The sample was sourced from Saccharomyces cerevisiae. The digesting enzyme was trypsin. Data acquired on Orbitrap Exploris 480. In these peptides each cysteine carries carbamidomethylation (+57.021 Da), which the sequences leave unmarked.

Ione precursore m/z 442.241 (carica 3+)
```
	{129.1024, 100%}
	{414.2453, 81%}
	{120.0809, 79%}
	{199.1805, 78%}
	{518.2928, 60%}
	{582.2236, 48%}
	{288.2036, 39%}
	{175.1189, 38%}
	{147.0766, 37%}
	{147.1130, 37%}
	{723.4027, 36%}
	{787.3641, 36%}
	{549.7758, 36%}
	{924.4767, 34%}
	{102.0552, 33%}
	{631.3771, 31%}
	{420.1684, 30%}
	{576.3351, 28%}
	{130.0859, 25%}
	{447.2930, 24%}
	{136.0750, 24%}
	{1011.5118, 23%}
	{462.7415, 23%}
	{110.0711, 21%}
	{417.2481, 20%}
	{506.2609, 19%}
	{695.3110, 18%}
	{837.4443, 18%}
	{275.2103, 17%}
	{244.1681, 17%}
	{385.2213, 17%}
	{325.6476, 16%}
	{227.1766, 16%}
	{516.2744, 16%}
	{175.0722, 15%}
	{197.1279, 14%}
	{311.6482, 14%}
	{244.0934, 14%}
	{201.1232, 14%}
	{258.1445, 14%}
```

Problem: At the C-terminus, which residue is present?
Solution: The residue is lysine (K).

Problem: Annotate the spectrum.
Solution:
- y1-H2O, 129.1024
- immonium F, 120.0809
- a2, 199.1805
- y1, 147.1130
- y6, 723.4027
- y10²⁺, 549.7758
- y8, 924.4767
- immonium E, 102.0552
- y5, 576.3351
- y1-NH3, 130.0859
- y4, 447.2930
- y9, 1011.5118
- y8²⁺, 462.7415
- y9²⁺, 506.2609
- y7, 837.4443
- y2, 275.2103
- b2, 227.1766

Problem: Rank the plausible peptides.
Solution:
1) LLSSSNFEATKK (confident)

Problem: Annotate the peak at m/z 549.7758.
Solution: What appears at m/z 549.7758 is y10²⁺, namely the last 10 residues (SSSNFEATKK), charge 2+.

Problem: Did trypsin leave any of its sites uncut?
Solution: Count: 1. Location: after K11.

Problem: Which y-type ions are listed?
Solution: y1, y2, y4, y5, y6, y7, y8, y9 and y10.